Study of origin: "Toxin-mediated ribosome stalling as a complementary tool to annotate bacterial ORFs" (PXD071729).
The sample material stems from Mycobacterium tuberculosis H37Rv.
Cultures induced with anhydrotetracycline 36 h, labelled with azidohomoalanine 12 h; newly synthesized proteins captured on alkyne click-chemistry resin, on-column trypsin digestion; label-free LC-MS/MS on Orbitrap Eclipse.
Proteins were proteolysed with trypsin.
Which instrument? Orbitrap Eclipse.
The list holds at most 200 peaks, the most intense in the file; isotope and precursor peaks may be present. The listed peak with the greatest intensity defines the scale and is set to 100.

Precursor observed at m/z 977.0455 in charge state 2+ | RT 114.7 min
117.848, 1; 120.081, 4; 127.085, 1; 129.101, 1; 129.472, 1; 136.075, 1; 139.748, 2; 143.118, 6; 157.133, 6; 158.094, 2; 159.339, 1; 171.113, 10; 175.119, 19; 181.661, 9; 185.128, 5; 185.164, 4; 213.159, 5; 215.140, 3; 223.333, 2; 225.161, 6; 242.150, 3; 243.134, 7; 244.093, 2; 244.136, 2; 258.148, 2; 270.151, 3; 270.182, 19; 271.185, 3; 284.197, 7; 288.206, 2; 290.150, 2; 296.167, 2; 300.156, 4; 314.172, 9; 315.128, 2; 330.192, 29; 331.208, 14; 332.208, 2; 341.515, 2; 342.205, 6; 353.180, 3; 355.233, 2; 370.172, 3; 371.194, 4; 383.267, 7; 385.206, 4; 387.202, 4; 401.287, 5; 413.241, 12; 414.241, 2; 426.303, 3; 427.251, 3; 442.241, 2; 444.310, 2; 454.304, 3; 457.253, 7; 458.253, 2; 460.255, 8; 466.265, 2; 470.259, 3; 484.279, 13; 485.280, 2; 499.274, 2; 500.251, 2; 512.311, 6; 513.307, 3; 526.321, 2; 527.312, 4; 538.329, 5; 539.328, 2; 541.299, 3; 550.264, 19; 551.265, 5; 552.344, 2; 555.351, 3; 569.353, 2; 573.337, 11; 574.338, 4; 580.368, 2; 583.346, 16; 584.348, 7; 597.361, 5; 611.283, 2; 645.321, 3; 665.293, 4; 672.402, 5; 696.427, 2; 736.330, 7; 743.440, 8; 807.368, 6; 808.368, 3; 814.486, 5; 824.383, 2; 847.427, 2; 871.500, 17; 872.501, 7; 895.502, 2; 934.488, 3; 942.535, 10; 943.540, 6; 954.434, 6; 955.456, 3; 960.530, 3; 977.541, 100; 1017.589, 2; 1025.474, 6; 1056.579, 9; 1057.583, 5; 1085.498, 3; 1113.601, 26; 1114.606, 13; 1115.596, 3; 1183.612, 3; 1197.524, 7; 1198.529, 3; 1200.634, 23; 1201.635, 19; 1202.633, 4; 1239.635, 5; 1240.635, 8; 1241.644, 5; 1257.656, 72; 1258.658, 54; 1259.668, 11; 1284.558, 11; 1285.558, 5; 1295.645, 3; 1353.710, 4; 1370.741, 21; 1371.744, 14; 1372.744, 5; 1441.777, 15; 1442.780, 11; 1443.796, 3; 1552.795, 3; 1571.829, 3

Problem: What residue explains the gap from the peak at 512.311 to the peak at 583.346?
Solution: The difference is 71.035, which corresponds to alanine (A), residue mass 71.037.

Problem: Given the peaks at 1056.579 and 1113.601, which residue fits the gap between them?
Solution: The two peaks differ by 57.022; this matches glycine (G), residue mass 57.021.

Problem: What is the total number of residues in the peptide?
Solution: A total of 21 residues.

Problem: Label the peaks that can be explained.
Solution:
m/z 1257.66: y14
m/z 1258.66: y14 isotope
m/z 1113.60: y12
m/z 1200.63: y13
m/z 1370.74: y15
m/z 270.18: b3
m/z 175.12: y1
m/z 1201.64: y13 isotope
m/z 871.50: y9
m/z 583.35: b6
m/z 1441.78: y16
m/z 1371.74: y15 isotope
m/z 331.21: y3
m/z 1114.61: y12 isotope
m/z 413.24: int. VLEA
m/z 1442.78: y16 isotope
m/z 1259.67: y14 2nd isotope
m/z 573.34: y5
m/z 942.54: y10
m/z 171.11: b2
m/z 314.17: int. LEA
m/z 1056.58: y11
m/z 743.44: y7
m/z 1240.64: y14-17
m/z 460.26: y4
m/z 243.13: int. LE
m/z 383.27: b4
m/z 872.50: y9 isotope
m/z 284.20: int. AVI
m/z 584.35: b6 isotope
m/z 512.31: b5
m/z 943.54: y10 isotope
m/z 157.13: int. AL-28
m/z 143.12: a2
m/z 342.21: int. VLE
m/z 814.49: y8
m/z 672.40: y6
m/z 185.13: int. AL
m/z 213.16: int. VL
m/z 1239.64: y14-18
m/z 1241.64: y14-17 isotope
m/z 1372.74: y15 2nd isotope
m/z 1057.58: y11 isotope
m/z 185.16: int. VL-28
m/z 300.16: int. IEG
m/z 1353.71: y15-17
m/z 574.34: y5 isotope
m/z 371.19: int. EALG
m/z 1202.63: y13 2nd isotope
m/z 215.14: int. LE-28
m/z 555.35: a6
m/z 1183.61: y13-17
m/z 271.19: b3 isotope
m/z 242.15: int. ALG
m/z 1552.80: y17-18
m/z 696.43: b7
m/z 414.24: int. VLEA isotope
m/z 258.15: int. LGS
m/z 355.23: int. AAVI
m/z 442.24: y4-18
m/z 158.09: y1-17
m/z 332.21: y3 isotope
m/z 244.14: int. LE isotope

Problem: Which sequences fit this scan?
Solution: AVVLEALGSGNAGAAVIEGVR, probability 0.99

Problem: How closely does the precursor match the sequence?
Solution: m/z (calc) = 977.0418; error = +3.8 ppm.

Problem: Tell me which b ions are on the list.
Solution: b2, b3, b4, b5, b6 and b7.

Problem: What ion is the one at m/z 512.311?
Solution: The identity of the m/z 512.311 peak is b5: the first 5 residues (AVVLE), charge 1+.

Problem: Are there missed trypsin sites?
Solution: Count: 0.